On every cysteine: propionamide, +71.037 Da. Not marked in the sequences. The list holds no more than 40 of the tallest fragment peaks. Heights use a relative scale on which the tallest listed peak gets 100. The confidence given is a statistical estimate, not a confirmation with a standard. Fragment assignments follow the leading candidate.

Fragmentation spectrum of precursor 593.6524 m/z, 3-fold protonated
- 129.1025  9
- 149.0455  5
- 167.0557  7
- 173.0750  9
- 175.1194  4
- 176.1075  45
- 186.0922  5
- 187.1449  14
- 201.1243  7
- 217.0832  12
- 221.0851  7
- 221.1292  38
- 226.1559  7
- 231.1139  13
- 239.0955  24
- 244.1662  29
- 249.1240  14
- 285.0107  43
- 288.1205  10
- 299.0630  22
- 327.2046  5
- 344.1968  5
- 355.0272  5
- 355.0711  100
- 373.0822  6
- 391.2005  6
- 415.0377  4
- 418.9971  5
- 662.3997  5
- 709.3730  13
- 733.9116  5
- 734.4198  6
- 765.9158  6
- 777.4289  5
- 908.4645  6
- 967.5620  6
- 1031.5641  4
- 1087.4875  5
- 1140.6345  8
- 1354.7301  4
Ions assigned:
m/z 129.1025: y1-H2O
m/z 221.1292: a2
m/z 226.1559: y2-H2O
m/z 231.1139: b2-H2O
m/z 244.1662: y2
m/z 249.1240: b2
m/z 288.1205: int(SEA)
m/z 327.2046: y3-CH4SO
m/z 344.1968: b3-H2O
m/z 391.2005: y3
m/z 709.3730: y12 2+
m/z 733.9116: y13-CH4SO 2+
m/z 734.4198: y13-CH4SO 2+ iso1
m/z 765.9158: y13 2+
m/z 967.5620: y8-CH4SO
m/z 1031.5641: y8
Sequence: FTISEAVLERLEM(ox)PK (90%)
Mods: oxidation on M13; Chemical formula: C79H131N19O25S; Protein: LIM and calponin homology domains-containing protein 1 (LIMCH1, Q9UPQ0); Protein positions: 450-464; Taxon: Homo sapiens; Residues whose order the peaks leave open: F1-T2, S4-V7, L8-E12, P14-K15

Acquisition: Sample: Homo sapiens. Sample details: material: primary hepatic stellate cells; treatment: recombinant His-tagged TSG-6; time: 2 h; extract: anti-His tag co-immunoprecipitation. The digesting enzyme was trypsin. Instrument: Orbitrap Fusion; fragmentation: HCD.